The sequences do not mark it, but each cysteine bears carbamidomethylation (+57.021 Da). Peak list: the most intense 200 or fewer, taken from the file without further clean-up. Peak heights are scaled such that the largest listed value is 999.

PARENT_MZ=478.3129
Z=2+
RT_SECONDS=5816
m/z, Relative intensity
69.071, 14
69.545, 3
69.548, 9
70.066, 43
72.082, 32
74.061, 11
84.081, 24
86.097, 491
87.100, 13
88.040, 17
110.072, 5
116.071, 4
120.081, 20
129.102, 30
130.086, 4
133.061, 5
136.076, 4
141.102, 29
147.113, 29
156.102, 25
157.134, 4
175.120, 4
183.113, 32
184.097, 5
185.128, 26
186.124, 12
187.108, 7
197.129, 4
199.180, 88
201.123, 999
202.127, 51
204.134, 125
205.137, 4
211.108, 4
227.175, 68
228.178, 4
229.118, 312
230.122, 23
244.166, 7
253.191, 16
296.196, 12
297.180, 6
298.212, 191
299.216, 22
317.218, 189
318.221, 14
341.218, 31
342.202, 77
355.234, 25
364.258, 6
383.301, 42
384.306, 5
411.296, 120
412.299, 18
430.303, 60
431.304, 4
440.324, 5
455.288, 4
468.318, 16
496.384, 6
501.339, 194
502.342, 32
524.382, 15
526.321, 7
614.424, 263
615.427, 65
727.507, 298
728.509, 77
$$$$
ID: DIILAIIGK, near certain, 99%
Modifications: none; Chemical formula: C45H82N10O12; Precursor mass error: -0.1 ppm; Matched intensity: 91%; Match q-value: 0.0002; Neutral mass: 954.611 Da
Fragment assignments:
| m/z | ion |
|---|---|
| 84.081 | Imm-K-NH3 |
| 86.097 | Imm-L/I |
| 87.100 | Imm-L/I iso1 |
| 88.040 | a1 |
| 129.102 | y1-H2O |
| 130.086 | y1-NH3 |
| 147.113 | y1 |
| 157.134 | int(LA-CO) |
| 185.128 | int(LA) |
| 186.124 | y2-H2O |
| 187.108 | y2-NH3 |
| 199.180 | int(II-CO) |
| 201.123 | a2 |
| 202.127 | a2 iso1 |
| 204.134 | y2 |
| 205.137 | y2 iso1 |
| 211.108 | b2-H2O |
| 227.175 | int(II) |
| 228.178 | int(II) iso1 |
| 229.118 | b2 |
| 230.122 | b2 iso1 |
| 298.212 | int(ILA) |
| 299.216 | int(ILA) iso1 |
| 317.218 | y3 |
| 318.221 | y3 iso1 |
| 342.202 | b3 |
| 355.234 | int(AIIG) |
| 364.258 | y7^2 |
| 411.296 | int(IILA) |
| 412.299 | int(IILA) iso1 |
| 430.303 | y4 |
| 431.304 | y4 iso1 |
| 455.288 | b4 |
| 501.339 | y5 |
| 502.342 | y5 iso1 |
| 526.321 | b5 |
| 614.424 | y6 |
| 615.427 | y6 iso1 |
| 727.507 | y7 |
| 728.509 | y7 iso1 |

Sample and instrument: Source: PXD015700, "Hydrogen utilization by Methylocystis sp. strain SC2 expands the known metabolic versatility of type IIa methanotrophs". Sample origin: Methylocystis hydrogenophila. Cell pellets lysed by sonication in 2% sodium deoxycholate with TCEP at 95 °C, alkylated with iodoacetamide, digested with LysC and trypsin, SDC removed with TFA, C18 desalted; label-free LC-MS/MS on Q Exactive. Experimental condition: strain: SC2; material: cells. The peptides come from proteins digested with trypsin. Measured on Q Exactive.